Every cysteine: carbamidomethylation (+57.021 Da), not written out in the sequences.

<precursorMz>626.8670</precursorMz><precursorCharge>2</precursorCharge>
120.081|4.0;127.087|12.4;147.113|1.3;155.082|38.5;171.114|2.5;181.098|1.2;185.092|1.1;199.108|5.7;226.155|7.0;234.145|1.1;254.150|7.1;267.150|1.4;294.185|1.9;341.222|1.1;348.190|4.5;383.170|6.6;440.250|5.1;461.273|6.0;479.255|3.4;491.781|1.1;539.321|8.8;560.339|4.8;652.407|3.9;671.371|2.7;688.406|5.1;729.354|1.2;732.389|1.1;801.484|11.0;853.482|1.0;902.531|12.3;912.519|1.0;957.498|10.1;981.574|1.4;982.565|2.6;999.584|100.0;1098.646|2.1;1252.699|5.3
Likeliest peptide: GPVPTLQVINSK
Match confidence: 0.99
Modifications: none
Formula: C56H97N15O17
Precursor error: +0.6 ppm
Bond coverage: 10 of 11
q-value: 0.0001
Source protein: Protein bark beetle isoform X1 (LOC113497470, A0A7E5VX16)
Order taken from the database: G1-P2
Fragment ions: a2 (127.087), y1 (147.113), b2 (155.082), PT-CO internal (171.114), PT-H2O internal (181.098), PT internal (199.108), a3 (226.155), y2 (234.145), b3 (254.150), y3 (348.190), PTLQ internal (440.250), y4 (461.273), y9-NH3++ (491.781), PTLQV internal (539.321), y5 (560.339), PTLQVI internal (652.407), y6-NH3 (671.371), y6 (688.406), y7 (801.484), y8 (902.531), y9-H2O (981.574), y9-NH3 (982.565), y9 (999.584), y10 (1098.646)

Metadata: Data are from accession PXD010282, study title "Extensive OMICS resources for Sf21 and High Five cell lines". Species listed for the study: Spodoptera frugiperda and Trichoplusia ni. The sample: strain: High Five; material: cells; extract: tryptic peptides, high pH reversed-phase prefractionated; method: MaxQuant Andromeda peak list, HCD FTMS. Protease: trypsin. Where isotope peaks gave a fragment's charge, it was converted to its singly charged m/z.